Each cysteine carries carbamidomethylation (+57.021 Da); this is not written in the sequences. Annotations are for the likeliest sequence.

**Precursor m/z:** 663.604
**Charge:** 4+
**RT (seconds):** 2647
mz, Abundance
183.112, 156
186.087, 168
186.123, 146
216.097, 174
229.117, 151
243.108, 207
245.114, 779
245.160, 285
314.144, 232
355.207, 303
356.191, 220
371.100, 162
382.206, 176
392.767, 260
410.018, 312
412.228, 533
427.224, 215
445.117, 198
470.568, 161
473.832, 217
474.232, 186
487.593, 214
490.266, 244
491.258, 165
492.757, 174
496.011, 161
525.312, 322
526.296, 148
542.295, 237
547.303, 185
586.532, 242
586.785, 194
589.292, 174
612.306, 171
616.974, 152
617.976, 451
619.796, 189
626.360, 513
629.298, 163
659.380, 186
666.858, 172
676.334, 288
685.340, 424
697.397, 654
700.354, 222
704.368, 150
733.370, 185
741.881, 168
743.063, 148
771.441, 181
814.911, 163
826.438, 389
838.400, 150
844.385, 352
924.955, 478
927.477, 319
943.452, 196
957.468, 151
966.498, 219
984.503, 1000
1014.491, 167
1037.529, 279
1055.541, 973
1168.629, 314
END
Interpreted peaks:
m/z 186.087: int(GQ)
m/z 216.097: int(SQ)
m/z 243.108: int(GGQ)
m/z 314.144: int(GGQA)
m/z 355.207: y3
m/z 356.191: b4
m/z 412.228: y4
m/z 427.224: b5
m/z 492.757: y10 2+
m/z 525.312: y5
m/z 526.296: b6
m/z 612.306: b13-H2O 2+
m/z 626.360: y6
m/z 676.334: b14-H2O 2+
m/z 685.340: b14 2+
m/z 697.397: y7
m/z 733.370: b15-NH3 2+
m/z 741.881: b15 2+
m/z 826.438: y8
m/z 927.477: y9
m/z 966.498: y10-H2O
m/z 984.503: y10
m/z 1037.529: y11-H2O
m/z 1055.541: y11
m/z 1168.629: y12
Best candidate: LGGQAVGTRDQASQLLAGTEATLGHAK isolated at M+1, highly likely
Modified residues: none
Formula: C111H188N36O39
Intensity explained: 50%
Taxon: Homo sapiens
Neutral mass: 2650.387 Da (M+1 peak)
Order not fixed by the main ion series: L1-Q4, G7-Q14, H25-K27

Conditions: The sample was prepared from Homo sapiens. Proteolysis was carried out with trypsin. The technique used to fragment the peptides was HCD.